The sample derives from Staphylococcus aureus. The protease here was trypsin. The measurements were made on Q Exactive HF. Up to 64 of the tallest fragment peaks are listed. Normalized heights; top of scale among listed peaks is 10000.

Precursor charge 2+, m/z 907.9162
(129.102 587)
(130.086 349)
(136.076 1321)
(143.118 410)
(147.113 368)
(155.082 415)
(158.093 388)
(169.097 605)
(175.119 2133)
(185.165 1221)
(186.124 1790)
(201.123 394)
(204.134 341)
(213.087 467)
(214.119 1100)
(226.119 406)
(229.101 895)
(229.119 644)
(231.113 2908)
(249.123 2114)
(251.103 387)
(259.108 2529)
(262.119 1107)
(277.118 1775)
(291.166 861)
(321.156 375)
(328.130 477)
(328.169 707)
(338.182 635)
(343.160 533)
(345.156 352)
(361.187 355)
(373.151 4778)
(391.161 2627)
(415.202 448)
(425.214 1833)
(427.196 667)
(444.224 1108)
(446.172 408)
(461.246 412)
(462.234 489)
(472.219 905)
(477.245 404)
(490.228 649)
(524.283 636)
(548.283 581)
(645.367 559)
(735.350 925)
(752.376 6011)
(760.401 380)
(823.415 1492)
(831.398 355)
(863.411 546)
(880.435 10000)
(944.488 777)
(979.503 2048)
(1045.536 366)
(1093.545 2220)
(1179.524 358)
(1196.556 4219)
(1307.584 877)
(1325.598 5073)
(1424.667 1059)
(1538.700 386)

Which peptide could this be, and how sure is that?
EFNVECNVGAPMVSYR
Posterior probability: 99%
Other contenders: none found

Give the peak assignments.
* 136.076 = imm Y
* 158.093 = y1-NH3
* 169.097 = int(AP)
* 175.119 = y1
* 186.124 = int(NV-CO)
* 201.123 = int(VE-CO)
* 214.119 = int(NV)
* 226.119 = int(GAP)
* 229.101 = int(PM)
* 229.119 = int(VE)
* 249.123 = a2
* 251.103 = int(SY)
* 259.108 = b2-H2O
* 262.119 = int(FN)
* 277.118 = b2
* 321.156 = y2-NH3
* 328.169 = int(PMV)
* 338.182 = y2
* 343.160 = int(NVE)
* 361.187 = int(FNV)
* 373.151 = b3-H2O
* 391.161 = b3
* 415.202 = int(PMVS)
* 425.214 = y3
* 446.172 = int(NVEC)
* 462.234 = a4
* 472.219 = b4-H2O
* 490.228 = b4
* 524.283 = y4
* 735.350 = y6-NH3
* 752.376 = y6
* 823.415 = y7
* 863.411 = y8-NH3
* 880.435 = y8
* 979.503 = y9
* 1093.545 = y10
* 1179.524 = y11-NH3
* 1196.556 = y11
* 1307.584 = y12-H2O
* 1325.598 = y12
* 1424.667 = y13
* 1538.700 = y14

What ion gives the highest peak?
At m/z 880.435 the ion is y8, which denotes the last 8 residues (GAPMVSYR), charge 1+.

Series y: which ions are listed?
y1, y2, y3, y4, y6, y7, y8, y9, y10, y11, y12, y13 and y14.